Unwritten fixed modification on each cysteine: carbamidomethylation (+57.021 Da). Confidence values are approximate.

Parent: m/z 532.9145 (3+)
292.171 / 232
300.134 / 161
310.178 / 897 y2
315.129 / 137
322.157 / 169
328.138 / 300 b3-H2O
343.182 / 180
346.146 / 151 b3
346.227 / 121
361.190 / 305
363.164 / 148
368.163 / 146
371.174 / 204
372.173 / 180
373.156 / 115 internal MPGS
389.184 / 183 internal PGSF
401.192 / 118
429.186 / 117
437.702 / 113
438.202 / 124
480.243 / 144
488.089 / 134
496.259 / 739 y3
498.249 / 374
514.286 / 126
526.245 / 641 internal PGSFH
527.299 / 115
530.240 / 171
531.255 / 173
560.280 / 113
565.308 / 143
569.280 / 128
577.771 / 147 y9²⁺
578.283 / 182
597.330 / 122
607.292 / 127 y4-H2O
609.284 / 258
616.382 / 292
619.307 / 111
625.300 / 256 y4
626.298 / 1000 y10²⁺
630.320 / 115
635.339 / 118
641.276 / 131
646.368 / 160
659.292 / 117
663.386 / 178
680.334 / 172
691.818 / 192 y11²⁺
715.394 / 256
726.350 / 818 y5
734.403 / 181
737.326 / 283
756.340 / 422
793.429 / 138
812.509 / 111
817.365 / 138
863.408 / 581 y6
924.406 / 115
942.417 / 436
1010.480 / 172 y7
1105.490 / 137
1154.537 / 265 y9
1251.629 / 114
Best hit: VDMPGSFHTEWYK
Probability: 99%
Modifications: none | Theoretical neutral mass: 1595.7079 Da | Precursor mass error: +8.6 ppm | Intensity explained: 44% | Bond coverage: 9 of 12 | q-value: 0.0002 | Protein match: 6-phosphogluconate dehydrogenase, decarboxylating (LOC123407300, A0A8I6YA06) | Order not fixed by the main ion series: V1-D2, G5-S6, Y12-K13

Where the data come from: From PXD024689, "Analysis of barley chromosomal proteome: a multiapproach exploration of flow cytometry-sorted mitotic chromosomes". Derived from Hordeum vulgare. Sample details: strain: Morex. enzyme=trypsin. These spectra were measured on maXis.